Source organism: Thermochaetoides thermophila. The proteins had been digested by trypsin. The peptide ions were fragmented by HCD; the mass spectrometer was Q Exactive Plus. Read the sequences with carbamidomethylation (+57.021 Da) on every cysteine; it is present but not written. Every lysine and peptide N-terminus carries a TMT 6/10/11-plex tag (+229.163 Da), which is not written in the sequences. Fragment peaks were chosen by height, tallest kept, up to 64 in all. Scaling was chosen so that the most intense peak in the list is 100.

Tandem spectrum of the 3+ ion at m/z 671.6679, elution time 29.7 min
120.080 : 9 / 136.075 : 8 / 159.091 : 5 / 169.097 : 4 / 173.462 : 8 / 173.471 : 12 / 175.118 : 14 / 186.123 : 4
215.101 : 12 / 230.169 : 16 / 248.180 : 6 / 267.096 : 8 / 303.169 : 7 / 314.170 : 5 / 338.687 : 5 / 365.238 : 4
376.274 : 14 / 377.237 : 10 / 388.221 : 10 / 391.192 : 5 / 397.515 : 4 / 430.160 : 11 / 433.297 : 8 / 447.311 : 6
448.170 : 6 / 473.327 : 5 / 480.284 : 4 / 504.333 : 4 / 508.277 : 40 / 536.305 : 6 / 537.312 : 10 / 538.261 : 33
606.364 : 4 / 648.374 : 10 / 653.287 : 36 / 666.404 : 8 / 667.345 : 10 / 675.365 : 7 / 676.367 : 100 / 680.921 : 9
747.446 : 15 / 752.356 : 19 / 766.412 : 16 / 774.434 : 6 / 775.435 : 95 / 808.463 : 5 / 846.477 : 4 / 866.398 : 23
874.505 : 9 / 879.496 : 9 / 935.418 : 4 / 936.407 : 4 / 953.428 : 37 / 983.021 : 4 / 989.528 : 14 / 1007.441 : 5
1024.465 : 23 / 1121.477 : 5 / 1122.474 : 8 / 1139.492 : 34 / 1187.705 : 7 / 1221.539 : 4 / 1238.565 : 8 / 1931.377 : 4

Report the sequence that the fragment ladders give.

Charge 3+ and m/z 671.6679 put the neutral mass of the precursor at 2011.982 Da.

y ions: C-terminus first, starting mass water plus a proton (19.018):
y1 175.118: +156.100 = R
y3 391.192: +216.074 = perhaps D + T, or E + S (order unknown)
y4 538.261: +147.069 = F
y5 653.287: +115.026 = D
y6 752.356: +99.069 = V
y7 866.398: +114.042 = N
y8 953.428: +87.030 = S
y9 1024.465: +71.037 = A
y10 1139.492: +115.027 = D
y11 1238.565: +99.073 = V
What is left from the last y ion to MH+: 774.42 = an unassigned stretch

b ions, from the N-terminus, starting at a proton (1.007):
b1 377.237: +376.230 = F with the terminal +229.16
b2 508.277: +131.040 = M
b4 676.367: +168.090 = perhaps A + P (order unknown)
b5 775.435: +99.068 = V
b6 874.505: +99.070 = V
b7 989.528: +115.023 = D

Sequence with mass gaps: FM<168.090>VVDASNVDF<216.074>R.

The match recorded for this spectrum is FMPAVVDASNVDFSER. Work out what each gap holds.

PA accounts for the 168.090 gap (calc. 168.090).
SE accounts for the 216.074 gap (calc. 216.075).
Whole peptide: calculated 2011.988 Da, measured 2011.982.

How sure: 99%
What each peak is:
120.08 → immonium F
169.10 → internal-PA
175.12 → y1
215.10 → internal-VD
230.17 → tag ion
314.17 → internal-VVD
377.24 → b1
391.19 → y3
480.28 → a2
508.28 → b2
538.26 → y4
648.37 → a4
653.29 → y5
676.37 → b4
752.36 → y6
775.44 → b5
866.40 → y7
874.51 → b6
935.42 → y8-H2O
936.41 → y8-NH3
953.43 → y8
989.53 → b7
1007.44 → y9-NH3
1024.47 → y9
1121.48 → y10-H2O
1122.47 → y10-NH3
1139.49 → y10
1221.54 → y11-NH3
1238.57 → y11